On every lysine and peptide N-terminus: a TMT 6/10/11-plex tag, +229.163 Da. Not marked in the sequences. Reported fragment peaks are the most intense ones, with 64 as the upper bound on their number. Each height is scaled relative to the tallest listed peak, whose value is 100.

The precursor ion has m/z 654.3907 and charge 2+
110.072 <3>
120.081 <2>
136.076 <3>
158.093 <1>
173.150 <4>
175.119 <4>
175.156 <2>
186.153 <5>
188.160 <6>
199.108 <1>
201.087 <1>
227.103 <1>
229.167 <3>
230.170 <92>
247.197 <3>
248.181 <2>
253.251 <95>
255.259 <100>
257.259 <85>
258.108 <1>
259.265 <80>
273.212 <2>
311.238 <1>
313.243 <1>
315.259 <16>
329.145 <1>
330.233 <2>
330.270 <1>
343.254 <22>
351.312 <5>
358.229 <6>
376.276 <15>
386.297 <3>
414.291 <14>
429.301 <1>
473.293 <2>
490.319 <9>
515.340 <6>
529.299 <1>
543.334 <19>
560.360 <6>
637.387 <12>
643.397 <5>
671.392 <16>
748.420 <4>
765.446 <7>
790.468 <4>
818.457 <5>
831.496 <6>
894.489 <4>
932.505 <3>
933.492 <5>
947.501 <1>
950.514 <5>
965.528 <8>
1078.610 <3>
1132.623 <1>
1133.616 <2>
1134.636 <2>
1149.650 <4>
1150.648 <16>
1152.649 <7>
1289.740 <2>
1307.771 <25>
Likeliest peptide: IAEQFNK
Match confidence: low, 50%
Also possible: LAEQFNK (low, 50%)
Precursor neutral mass: 1306.767 Da
Peaks accounted for (top candidate): imm F = 120.081, intact tag = 230.170, a1 = 315.259, internal-AEQ = 329.145, b1 = 343.254, y1 = 376.276, a2 = 386.297, b2 = 414.291, y2-NH3 = 473.293, y2 = 490.319, a3 = 515.340, b3 = 543.334, y3 = 637.387, a4 = 643.397, b4 = 671.392, y4-NH3 = 748.420, y4 = 765.446, a5 = 790.468, b5 = 818.457, y5 = 894.489, b6 = 932.505, y6 = 965.528, p = 1307.771

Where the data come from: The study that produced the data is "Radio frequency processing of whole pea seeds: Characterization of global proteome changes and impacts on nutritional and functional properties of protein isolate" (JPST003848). Taxon: Lathyrus oleraceus subsp. oleraceus. Sample details: material: seed protein isolate. Protein cleavage by trypsin. The data come from Q Exactive.